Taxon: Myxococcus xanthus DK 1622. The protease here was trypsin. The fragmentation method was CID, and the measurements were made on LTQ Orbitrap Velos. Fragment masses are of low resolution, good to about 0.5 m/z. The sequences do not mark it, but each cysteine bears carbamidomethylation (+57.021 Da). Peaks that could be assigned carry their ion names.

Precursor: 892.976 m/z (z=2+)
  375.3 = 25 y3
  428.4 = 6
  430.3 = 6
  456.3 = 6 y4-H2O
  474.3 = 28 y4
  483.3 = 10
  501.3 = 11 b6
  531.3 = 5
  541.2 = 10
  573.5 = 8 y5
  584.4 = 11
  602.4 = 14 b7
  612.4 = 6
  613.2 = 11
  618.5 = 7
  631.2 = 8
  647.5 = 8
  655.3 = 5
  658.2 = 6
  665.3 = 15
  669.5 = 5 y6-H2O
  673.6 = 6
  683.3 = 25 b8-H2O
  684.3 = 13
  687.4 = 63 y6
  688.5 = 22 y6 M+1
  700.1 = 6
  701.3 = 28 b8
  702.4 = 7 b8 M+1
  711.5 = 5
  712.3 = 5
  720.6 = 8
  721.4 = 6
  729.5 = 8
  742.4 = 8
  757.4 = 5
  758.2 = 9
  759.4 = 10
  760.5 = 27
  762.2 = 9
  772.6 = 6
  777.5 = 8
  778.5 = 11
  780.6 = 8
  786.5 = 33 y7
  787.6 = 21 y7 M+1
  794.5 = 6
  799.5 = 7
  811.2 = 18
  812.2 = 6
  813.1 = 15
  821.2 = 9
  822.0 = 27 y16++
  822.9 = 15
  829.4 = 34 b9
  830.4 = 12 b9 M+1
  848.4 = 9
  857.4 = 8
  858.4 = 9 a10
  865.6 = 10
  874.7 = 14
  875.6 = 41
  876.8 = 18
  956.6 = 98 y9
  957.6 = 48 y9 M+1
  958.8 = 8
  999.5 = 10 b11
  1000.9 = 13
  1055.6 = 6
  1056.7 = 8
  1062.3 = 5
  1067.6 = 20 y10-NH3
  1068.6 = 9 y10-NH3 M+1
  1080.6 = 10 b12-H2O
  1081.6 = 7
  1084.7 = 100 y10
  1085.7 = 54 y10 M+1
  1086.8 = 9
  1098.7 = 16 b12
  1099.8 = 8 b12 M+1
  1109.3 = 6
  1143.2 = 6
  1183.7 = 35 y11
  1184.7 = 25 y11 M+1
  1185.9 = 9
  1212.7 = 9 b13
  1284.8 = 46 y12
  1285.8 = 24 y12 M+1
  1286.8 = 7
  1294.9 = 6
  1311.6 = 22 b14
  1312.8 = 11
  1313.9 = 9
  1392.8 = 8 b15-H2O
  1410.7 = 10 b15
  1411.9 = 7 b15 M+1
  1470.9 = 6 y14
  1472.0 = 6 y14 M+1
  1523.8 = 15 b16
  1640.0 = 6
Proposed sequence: AAN[Deamidated]GGETVQGLVNVVLDK
Conf.: probable, 95%
Monoisotopic mass: 1783.9316 Da
Share of listed intensity explained: 63%
Backbone bonds with an ion: 12 of 17
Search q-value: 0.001